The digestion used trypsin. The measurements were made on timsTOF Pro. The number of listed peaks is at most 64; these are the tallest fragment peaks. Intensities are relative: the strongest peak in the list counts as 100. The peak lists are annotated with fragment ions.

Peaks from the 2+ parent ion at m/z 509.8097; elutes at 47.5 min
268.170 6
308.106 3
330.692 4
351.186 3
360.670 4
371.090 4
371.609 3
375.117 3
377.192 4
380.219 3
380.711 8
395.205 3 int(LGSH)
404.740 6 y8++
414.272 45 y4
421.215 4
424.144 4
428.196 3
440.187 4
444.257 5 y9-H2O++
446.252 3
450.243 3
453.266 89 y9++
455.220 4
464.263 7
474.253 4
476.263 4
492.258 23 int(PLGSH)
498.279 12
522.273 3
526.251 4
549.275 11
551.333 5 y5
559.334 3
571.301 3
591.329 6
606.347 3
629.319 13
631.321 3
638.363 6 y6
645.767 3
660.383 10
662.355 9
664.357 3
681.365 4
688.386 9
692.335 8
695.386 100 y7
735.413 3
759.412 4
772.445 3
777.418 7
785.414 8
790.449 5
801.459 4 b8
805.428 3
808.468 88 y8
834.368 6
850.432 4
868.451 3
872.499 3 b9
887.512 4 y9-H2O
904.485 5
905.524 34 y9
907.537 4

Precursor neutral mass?
1017.605 Da. Working: subtract the proton mass 1.00728 from the m/z, then multiply by 2.

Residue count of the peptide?
A total of 10 residues.

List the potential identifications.
IPLGSHPVAK
Certainty: confident